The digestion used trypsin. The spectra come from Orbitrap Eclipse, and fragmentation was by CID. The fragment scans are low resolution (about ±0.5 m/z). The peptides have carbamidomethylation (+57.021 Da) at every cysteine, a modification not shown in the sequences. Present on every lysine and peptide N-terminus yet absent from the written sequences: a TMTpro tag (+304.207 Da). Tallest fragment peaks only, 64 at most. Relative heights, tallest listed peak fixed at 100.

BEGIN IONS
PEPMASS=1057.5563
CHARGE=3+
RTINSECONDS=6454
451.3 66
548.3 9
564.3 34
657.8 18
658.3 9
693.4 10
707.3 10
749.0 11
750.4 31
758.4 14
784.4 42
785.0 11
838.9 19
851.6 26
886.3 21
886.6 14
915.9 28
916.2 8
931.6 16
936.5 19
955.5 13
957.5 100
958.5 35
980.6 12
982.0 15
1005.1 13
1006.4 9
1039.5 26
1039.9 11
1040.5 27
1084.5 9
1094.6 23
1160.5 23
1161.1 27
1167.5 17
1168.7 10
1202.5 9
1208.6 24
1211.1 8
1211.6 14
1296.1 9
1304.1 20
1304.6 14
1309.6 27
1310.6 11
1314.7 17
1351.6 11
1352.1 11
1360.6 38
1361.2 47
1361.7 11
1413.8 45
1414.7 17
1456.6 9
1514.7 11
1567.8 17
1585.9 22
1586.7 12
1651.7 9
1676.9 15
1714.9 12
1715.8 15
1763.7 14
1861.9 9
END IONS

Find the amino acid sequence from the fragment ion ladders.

The precursor ion at m/z 1057.5563 carries charge 3+, so its neutral mass is 3169.647 Da.

y ladder (C-terminus first), start = water + proton (19.018):
y1 451.3: +432.3 = K(+304.21)
y2 564.3: +113.0 = L/I
y3 693.4: +129.1 = E
y4 750.4: +57.0 = G
y5 851.6: +101.2 = T
y6 980.6: +129.0 = E
y7 1094.6: +114.0 = N
y8 1208.6: +114.0 = N
y9 1309.6: +101.0 = T
y10 1456.6: +147.0 = F
MH+ minus the last y ion: 1714.1 = a stretch that the mass alone does not identify

Start at 1.007 (a proton) and follow the b series from the N-terminus:
b(n) 886.3: +885.3 = a stretch that the mass alone does not identify
b(n) 957.5: +71.2 = A
b(n) 1167.5: +210.0 = a mass that would fit L/I + P
b(n) 1314.7: +147.2 = F
b(n) 1413.8: +99.1 = V
b(n) 1514.7: +100.9 = T
b(n) 1585.9: +71.2 = A
b(n) 1714.9: +129.0 = E
b(n) 1861.9: +147.0 = F

Reading, N- to C-terminus: [885.3 Da]A[210.0 Da]FVTAEFTNNETGELK (unresolved stretches are given as masses). I and L are not distinguished.

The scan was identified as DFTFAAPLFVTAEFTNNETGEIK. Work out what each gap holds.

(+304.21)-DFTFA accounts for the 885.3 gap (calc. 885.456).
PL accounts for the 210.0 gap (calc. 210.137).
Its calculated mass is 3169.647 Da, and the precursor gives 3169.647.

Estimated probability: 0.99
Peak annotations: b6 957.5 | y1 451.3 | b22²⁺ 1361.2 | b10 1413.8 | b12-H2O²⁺ or y11-H2O²⁺ 784.4 | b6 isotope 958.5 | y2 564.3 | y4 750.4 | y9 1309.6 | b18²⁺ 1161.1 | b16²⁺ 1039.5 | y5 851.6 | y8 1208.6 | y7 1094.6 | b12 1585.9 | b5 886.3 | b21²⁺ 1304.1 | b9²⁺ 657.8 | b9 1314.7 | y11-H2O or b12-H2O 1567.8 | b8 1167.5 | b10 isotope 1414.7 | b14²⁺ 931.6 | b15²⁺ 982.0 | b13 isotope 1715.8 | b12 isotope 1586.7 | y6 980.6 | b13 1714.9 | b11-H2O²⁺ 749.0 | y9 isotope 1310.6 | b11 1514.7 | y3 693.4 | b8 isotope 1168.7 | y10 1456.6 | b14 1861.9 | b19²⁺ 1211.1